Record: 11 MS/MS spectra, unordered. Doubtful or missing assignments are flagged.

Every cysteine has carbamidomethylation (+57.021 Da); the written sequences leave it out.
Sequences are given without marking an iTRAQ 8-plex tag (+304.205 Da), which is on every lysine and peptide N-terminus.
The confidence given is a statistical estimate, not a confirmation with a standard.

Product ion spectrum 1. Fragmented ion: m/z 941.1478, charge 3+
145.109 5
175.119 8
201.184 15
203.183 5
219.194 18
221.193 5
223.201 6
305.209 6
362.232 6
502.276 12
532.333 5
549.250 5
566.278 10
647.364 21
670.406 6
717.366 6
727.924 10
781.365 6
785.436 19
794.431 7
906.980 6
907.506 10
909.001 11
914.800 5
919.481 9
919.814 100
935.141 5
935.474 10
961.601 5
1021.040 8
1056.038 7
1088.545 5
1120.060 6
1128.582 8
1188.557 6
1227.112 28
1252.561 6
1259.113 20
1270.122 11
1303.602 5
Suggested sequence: GGLDFLKDDENIN[Deamidated]SQPFM[Oxidation]R
Confidence: very likely, 85%
Other possibilities: something unlisted - long shot, 15%
Formula: C109[13C]14H193N31[15N]2O40S; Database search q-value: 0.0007; From protein: Ribulose bisphosphate carboxylase large chain (rbcL, Q9TK52); Protein positions: 199-217
Fragment assignments: 175.119 y1, 305.209 intact tag, 362.232 b1, 502.276 y4-CH4SO, 532.333 b3, 549.250 y4-NH3, 566.278 y4, 647.364 b4, 670.406 b7++, 717.366 y6-CH4SO, 727.924 b8++, 781.365 y6, 785.436 b9++, 794.431 b5, 906.980 b11++, 907.506 b6, 919.814 p-CH4SO+++, 935.141 p-H2O+++, 935.474 p-NH3+++, 1021.040 b13++, 1056.038 b14-NH3++, 1120.060 b15-NH3++, 1128.582 b15++, 1188.557 y10-CH4SO, 1252.561 y10

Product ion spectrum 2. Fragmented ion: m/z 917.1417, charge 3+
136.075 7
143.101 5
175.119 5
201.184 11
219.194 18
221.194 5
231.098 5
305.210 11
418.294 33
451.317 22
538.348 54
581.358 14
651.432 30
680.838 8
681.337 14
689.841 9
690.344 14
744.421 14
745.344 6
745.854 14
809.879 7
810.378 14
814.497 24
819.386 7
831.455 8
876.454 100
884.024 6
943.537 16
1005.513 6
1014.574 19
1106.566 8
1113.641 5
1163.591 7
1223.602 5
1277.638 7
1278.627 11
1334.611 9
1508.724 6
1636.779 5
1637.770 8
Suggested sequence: IYYSSSTGNTEQVAEYISK via the M+1 peak
Confidence: likely, 80%
Other possibilities: IYYSSSTGNTEQ[Deamidated]VAEYISK - long shot, 10%; something unlisted - long shot, 10%
Either deamidation, or the instrument picked a heavier isotope.
From protein: Flavodoxin-like domain-containing protein (PTTT1_LOCUS35102, A0A8J9X989); Protein positions: 41-59
Fragment assignments under the best match: 136.075 Y immonium, 231.098 TE internal, 305.210 intact tag, 418.294 b1, 451.317 y1, 538.348 y2, 581.358 b2, 651.432 y3, 744.421 b3, 814.497 y4, 831.455 b4, 943.537 y5, 1005.513 b6, 1014.574 y6, 1106.566 b7, 1113.641 y7, 1163.591 b8, 1277.638 b9

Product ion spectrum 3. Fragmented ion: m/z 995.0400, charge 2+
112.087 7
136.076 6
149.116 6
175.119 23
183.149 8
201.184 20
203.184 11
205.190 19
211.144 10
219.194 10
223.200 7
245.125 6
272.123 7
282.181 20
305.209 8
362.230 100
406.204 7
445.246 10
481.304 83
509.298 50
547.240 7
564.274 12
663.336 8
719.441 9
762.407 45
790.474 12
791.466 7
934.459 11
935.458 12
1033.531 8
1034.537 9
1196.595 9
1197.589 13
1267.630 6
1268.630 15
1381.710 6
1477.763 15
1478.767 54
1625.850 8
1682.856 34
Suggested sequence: GFPLAYVGDVVGTGSSR via the M+3 peak
Confidence: near certain, 99%
Other possibilities: n/a
Formula: C82[13C]7H140N23[15N]O27; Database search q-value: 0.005; From protein: Aconitate hydratase B (PHATRDRAFT_26290, B7FUR4); Protein positions: 336-352
Fragment assignments: 112.087 R-NH3 immonium, 136.076 Y immonium, 175.119 y1, 183.149 PL-CO internal, 211.144 PL internal, 245.125 y2-NH3, 272.123 VGD internal, 282.181 PLA internal, 362.230 b1, 406.204 y4, 445.246 PLAY internal, 481.304 a2, 509.298 b2, 547.240 y6-NH3, 564.274 y6, 663.336 y7, 719.441 b4, 762.407 y8, 790.474 b5, 934.459 y10, 935.458 y10 isotope, 1033.531 y11, 1034.537 y11 isotope, 1196.595 y12, 1197.589 y12 isotope, 1267.630 y13, 1268.630 y13 isotope, 1477.763 y15, 1478.767 y15 isotope

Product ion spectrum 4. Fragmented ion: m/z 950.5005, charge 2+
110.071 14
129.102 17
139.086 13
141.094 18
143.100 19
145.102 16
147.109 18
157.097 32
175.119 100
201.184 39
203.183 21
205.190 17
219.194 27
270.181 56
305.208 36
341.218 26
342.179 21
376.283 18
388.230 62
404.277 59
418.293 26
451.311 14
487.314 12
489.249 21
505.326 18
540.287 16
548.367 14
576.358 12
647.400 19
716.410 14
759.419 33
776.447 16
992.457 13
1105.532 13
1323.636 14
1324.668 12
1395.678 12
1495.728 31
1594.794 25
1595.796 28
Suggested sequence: VTAAFLNNFGGDNVR via the M+1 peak
Confidence: near certain, 99%
Other possibilities: n/a
Formula: C77[13C]7H131N24[15N]O25; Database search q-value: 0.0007; From protein: Aldehyde dehydrogenase (PHATRDRAFT_31906, B7FPN7); Protein positions: 156-170
Fragment assignments: 175.119 y1, 376.283 a1, 388.230 y3, 404.277 b1, 487.314 b2-H2O, 505.326 b2, 548.367 a3, 576.358 b3, 647.400 b4, 776.447 b5-H2O, 992.457 y9, 1105.532 y10, 1323.636 y12, 1495.728 y14

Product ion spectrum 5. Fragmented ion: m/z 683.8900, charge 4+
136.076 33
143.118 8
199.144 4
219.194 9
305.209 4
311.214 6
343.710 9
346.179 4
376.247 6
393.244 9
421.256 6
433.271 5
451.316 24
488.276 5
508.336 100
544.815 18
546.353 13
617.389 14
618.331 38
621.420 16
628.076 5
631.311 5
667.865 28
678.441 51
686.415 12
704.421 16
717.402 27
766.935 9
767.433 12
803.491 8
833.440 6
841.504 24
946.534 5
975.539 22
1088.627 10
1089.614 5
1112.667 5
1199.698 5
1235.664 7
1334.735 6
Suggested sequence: AGIASVGDLM[Oxidation]VVVSGTLYGIGK via the M+1 peak
Confidence: near certain, 99%
Other possibilities: n/a
Formula: C108[13C]14H207N29[15N]2O36S; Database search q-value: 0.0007; From protein: Pyruvate kinase (PK3, Q2TSW8); Protein positions: 481-502
Fragment assignments: 136.076 Y immonium, 199.144 VV internal, 305.209 intact tag, 311.214 y3++, 346.179 M[Oxidation]VV internal, 376.247 b1, 421.256 y5++, 433.271 b2, 451.316 y1, 508.336 y2, 546.353 b3, 617.389 b4, 621.420 y3, 678.441 y4, 686.415 b5-H2O, 704.421 b5, 803.491 b6, 841.504 y5, 975.539 b8, 1088.627 b9, 1112.667 y8, 1199.698 y9, 1235.664 b10, 1334.735 b11

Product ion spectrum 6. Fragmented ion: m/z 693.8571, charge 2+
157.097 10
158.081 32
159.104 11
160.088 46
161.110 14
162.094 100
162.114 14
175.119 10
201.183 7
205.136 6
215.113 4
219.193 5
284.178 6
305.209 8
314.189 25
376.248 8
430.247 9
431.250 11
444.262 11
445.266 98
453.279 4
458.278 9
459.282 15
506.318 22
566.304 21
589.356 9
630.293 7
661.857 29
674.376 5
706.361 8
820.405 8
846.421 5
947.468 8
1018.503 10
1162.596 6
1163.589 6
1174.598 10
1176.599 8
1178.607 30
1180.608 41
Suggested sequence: ATGM[Oxidation]GVNGFGR
Confidence: likely, 65%
Other possibilities: something unlisted - long shot, 35%
Fragment assignments: 175.119 y1, 215.113 y2-NH3, 376.248 b1, 459.282 b2-H2O, 506.318 a3, 661.857 p-CH4SO++, 674.376 b5-CH4SO, 706.361 y7, 846.421 y9-CH4SO, 947.468 y10-CH4SO

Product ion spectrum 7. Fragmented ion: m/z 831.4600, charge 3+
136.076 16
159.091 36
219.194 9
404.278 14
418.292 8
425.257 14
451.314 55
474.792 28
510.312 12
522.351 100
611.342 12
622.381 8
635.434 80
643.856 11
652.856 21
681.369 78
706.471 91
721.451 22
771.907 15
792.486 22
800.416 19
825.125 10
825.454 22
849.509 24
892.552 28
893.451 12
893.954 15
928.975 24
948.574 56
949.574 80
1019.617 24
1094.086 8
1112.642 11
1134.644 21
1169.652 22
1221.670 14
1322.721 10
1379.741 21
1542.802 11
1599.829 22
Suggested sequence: VAFVAGVADSTGYGWAIAK via the M+1 peak
Confidence: near certain, 99%
Other possibilities: n/a
Formula: C102[13C]14H179N27[15N]2O31; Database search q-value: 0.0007; From protein: Enoyl-[acyl-carrier-protein] reductase (NADH) (PTTT1_LOCUS28402, A0A8J9S8F9); Protein positions: 11-29
Fragment assignments: 136.076 Y immonium, 159.091 W immonium, 404.278 b1, 451.314 y1, 522.351 y2, 622.381 b3, 635.434 y3, 706.471 y4, 721.451 b4, 792.486 b5, 825.125 p-H2O+++, 825.454 p-NH3+++, 849.509 b6, 892.552 y5, 948.574 b7, 949.574 y6, 1019.617 b8, 1112.642 y7, 1134.644 b9, 1169.652 y8, 1221.670 b10, 1322.721 b11, 1379.741 b12, 1542.802 b13, 1599.829 b14

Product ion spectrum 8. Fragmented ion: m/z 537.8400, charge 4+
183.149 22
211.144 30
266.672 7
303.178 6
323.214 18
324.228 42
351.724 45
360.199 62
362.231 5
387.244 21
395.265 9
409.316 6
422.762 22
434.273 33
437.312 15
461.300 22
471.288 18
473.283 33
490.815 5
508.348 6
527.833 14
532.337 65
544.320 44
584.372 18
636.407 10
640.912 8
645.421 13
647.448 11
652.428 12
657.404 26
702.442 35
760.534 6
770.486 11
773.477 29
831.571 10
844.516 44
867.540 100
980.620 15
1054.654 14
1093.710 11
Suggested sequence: GVALGAAPLLLPLLALGAGR via the M+1 peak
Confidence: near certain, 99%
Other possibilities: n/a
Formula: C93[13C]7H175N26[15N]O24; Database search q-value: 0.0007; From protein: Uncharacterized protein (PTTT1_LOCUS9473, A0A8J9SXT2); Protein positions: 189-208
Fragment assignments: 183.149 PL-CO internal, 211.144 PL internal, 303.178 y3, 324.228 PLL internal, 360.199 y4, 362.231 b1, 395.265 APLL internal, 434.273 y9++, 437.312 PLLL internal, 461.300 b2, 473.283 y5, 490.815 y10++, 508.348 PLLAL internal, 532.337 b3, 544.320 y6, 645.421 b4, 647.448 PLLLPL internal, 652.428 y13++, 657.404 y7, 702.442 b5, 770.486 y8, 773.477 b6, 844.516 b7, 867.540 y9, 980.620 y10, 1054.654 b9, 1093.710 y11

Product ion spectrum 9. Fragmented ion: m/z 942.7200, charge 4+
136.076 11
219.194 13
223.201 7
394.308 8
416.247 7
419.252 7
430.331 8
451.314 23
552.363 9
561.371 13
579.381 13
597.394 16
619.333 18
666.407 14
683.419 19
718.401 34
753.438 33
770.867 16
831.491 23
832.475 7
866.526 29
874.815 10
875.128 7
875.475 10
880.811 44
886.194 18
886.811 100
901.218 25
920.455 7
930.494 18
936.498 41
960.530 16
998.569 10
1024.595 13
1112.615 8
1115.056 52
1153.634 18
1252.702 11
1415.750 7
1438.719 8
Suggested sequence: DAQVLEM[Oxidation]DGNFDN[Deamidated]IQELVYVESALSNTK
Confidence: long shot, 35%
Other possibilities: DAQVLEM[Oxidation]DGNFDNIQELVYVESALSNTK via the M+1 peak - long shot, 30%; DAQVLEM[Oxidation]DGN[Deamidated]FDNIQELVYVESALSNTK - long shot, 15%; DAQVLEM[Oxidation]DGNFDNIQ[Deamidated]ELVYVESALSNTK - long shot, 10%
Either deamidation, or the instrument picked a heavier isotope.
From protein: Phosphoribulokinase (Prk, B5Y5F0); Protein positions: 312-339
Fragment assignments under the best match: 136.076 Y immonium, 451.314 y1, 552.363 y2, 619.333 b3, 666.407 y3, 718.401 b4, 753.438 y4, 831.491 b5, 866.526 y5, 960.530 b6, 1024.595 y7, 1153.634 y8, 1252.702 y9, 1415.750 y10

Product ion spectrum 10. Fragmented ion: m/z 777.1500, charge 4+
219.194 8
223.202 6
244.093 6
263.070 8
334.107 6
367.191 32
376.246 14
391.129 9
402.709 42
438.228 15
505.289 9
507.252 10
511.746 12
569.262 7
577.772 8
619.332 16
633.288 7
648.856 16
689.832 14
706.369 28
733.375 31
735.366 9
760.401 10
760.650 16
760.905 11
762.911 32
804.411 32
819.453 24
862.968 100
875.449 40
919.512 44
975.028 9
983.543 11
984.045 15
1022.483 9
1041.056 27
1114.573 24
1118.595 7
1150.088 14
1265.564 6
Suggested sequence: AENNAAM[Oxidation]DQLSLLDKEDISSASR via the M+3 peak
Confidence: near certain, 99%
Other possibilities: n/a
Formula: C114[13C]14H216N36[15N]2O48S; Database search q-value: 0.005; From protein: Nitrate reductase (Q5EZ46); Protein positions: 12-34
Fragment assignments: 244.093 EN internal, 263.070 M[Oxidation]D internal, 334.107 AM[Oxidation]D internal, 376.246 b1, 391.129 M[Oxidation]DQ internal, 505.289 b2, 507.252 y5, 619.332 b3, 648.856 y9++, 706.369 y10++, 733.375 b4, 735.366 y7, 760.401 p-CH4SO++++, 760.650 p-CH4SO++++ isotope, 760.905 p-CH4SO++++ 2nd isotope, 762.911 y11++, 804.411 b5, 819.453 y12++, 862.968 y13++, 875.449 b6, 919.512 y14++, 975.028 y15-NH3++, 983.543 y15++, 984.045 y15++ isotope, 1022.483 b7, 1041.056 y16++, 1114.573 y17++, 1150.088 y18++, 1265.564 b9

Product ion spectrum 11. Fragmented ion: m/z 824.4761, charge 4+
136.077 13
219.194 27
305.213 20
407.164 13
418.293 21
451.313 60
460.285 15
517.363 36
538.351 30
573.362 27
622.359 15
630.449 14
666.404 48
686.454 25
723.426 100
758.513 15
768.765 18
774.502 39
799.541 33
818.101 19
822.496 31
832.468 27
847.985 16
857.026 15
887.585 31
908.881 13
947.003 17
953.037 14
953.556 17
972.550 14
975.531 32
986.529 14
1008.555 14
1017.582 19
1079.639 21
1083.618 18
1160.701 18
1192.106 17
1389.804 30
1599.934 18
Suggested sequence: VISLGIGDTTQPIPEYILSGLVGGASK via the M+1 peak
Confidence: very likely, 90%
Other possibilities: n/a
Formula: C135[13C]14H249N35[15N]2O45; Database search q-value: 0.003; From protein: LL-diaminopimelate aminotransferase (PTTT1_LOCUS19974, A0A8J9T4L1); Protein positions: 73-99
Fragment assignments: 136.077 Y immonium, 305.213 intact tag, 451.313 y1, 517.363 b2, 538.351 y2, 666.404 y4, 723.426 y5, 774.502 b5, 822.496 y6, 847.985 y14++, 887.585 b6, 953.037 y16++, 1008.555 y17-NH3++, 1079.639 y9, 1160.701 b9, 1389.804 b11, 1599.934 b13

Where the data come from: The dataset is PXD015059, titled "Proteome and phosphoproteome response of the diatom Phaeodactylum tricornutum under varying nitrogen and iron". Species sampled: Phaeodactylum tricornutum. Protease: trypsin. The instrument in this experiment was LTQ Orbitrap Velos.